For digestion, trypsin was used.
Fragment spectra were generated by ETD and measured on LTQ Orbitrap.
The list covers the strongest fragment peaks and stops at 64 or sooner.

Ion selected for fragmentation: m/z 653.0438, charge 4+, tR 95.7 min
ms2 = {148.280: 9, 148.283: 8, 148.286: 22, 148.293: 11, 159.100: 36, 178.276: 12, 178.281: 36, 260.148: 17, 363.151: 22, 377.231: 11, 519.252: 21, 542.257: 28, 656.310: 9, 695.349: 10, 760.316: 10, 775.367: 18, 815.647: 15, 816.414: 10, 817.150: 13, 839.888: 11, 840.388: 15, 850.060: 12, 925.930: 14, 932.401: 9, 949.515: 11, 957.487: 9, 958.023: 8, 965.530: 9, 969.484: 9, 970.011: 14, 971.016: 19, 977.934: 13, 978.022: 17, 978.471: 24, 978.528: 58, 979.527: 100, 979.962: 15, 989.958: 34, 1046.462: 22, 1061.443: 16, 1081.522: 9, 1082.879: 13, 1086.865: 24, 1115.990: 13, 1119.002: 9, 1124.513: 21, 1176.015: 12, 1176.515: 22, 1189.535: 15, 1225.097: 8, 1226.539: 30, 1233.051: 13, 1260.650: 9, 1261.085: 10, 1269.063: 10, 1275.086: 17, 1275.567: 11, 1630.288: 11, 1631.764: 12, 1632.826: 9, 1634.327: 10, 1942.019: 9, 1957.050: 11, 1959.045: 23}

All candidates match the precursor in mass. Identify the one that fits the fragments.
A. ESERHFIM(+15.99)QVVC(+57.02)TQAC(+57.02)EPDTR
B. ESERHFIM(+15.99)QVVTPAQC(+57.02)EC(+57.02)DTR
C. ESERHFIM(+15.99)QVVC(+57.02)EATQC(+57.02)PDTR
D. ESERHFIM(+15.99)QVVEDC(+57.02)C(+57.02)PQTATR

Choose C, ESERHFIM(+15.99)QVVC(+57.02)EATQC(+57.02)PDTR.

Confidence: near certain
Peak labels: 159.100 is z1, 260.148 is z2, 363.151 is c3, 519.252 is c4, 656.310 is c5, 695.349 is c11 2+, 760.316 is z6, 775.367 is c12 2+, 839.888 is c13 2+, 840.388 is c13 2+ M+1, 925.930 is c15 2+, 932.401 is z8, 977.934 is z16 2+, 989.958 is c16 2+, 1046.462 is z17 2+, 1061.443 is z9, 1124.513 is z18 2+, 1176.015 is c19 2+, 1176.515 is c19 2+ M+1, 1226.539 is c20 2+